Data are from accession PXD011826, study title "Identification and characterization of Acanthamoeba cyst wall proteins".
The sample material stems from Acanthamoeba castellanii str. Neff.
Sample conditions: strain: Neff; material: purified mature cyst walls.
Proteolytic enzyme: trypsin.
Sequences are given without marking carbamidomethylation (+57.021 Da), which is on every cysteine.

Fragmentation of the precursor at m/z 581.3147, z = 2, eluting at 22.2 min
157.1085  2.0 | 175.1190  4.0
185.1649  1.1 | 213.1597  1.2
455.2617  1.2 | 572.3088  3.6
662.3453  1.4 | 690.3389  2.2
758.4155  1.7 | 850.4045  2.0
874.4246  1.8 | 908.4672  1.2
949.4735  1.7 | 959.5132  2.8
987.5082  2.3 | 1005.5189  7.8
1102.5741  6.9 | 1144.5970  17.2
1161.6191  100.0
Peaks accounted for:
| m/z | ion |
|---|---|
| 175.1190 | y1 +R |
| 908.4672 | y7 |
| 1005.5189 | y8 +P |
| 690.3389 | b5 |
| 874.4246 | b7 +PS |
| 987.5082 | b8 +L |
| 157.1085 | y1-H2O |
| 455.2617 | y4-NH3 |
| 662.3453 | a5 |
| 959.5132 | a8 |
| 572.3088 | precursor-H2O++ |
| 1161.6191 | precursor |
Putative peptide: RPYCIPSLR (90%)
PTMs: only the fixed ones | Monoisotopic mass: 1160.6124 Da | Precursor mass error: +2.1 ppm | Explained intensity: 80% | Cleavages seen: 5 of 8 | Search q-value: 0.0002 | Protein's organism: Acanthamoeba castellanii | Neutral mass: 1160.615 Da | Order not fixed by the main ion series: Y3-I5, P6-S7